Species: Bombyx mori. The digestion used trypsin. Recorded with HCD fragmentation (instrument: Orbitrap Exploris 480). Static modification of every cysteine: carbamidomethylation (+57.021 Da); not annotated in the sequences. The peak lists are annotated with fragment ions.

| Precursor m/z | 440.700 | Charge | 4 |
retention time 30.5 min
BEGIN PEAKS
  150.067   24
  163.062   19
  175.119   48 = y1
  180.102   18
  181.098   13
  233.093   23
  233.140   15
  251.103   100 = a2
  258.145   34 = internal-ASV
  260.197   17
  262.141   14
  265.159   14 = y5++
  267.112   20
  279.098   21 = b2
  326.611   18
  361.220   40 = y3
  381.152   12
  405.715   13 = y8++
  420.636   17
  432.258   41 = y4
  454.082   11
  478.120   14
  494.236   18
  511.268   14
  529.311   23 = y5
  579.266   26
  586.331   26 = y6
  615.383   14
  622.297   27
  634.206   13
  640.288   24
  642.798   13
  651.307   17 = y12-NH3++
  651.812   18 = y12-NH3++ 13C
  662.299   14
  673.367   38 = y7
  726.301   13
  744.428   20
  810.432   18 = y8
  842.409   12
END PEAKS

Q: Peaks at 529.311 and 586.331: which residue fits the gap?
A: Peak-to-peak difference 57.020; matches glycine (G), residue mass 57.021.

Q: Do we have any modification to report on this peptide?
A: No, none to report.

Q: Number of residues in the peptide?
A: Its length is 15 residues.

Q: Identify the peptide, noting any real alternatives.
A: YDYQQDHHSGPASVR, probability 0.99
Apparently also in the isolation window: HENLQLK, 2+, precursor 441.25. Ions: 260.197: y2, 267.112: b2, 381.152: b3, 494.236: b4, 615.383: y5, 622.297: b5, 744.428: y6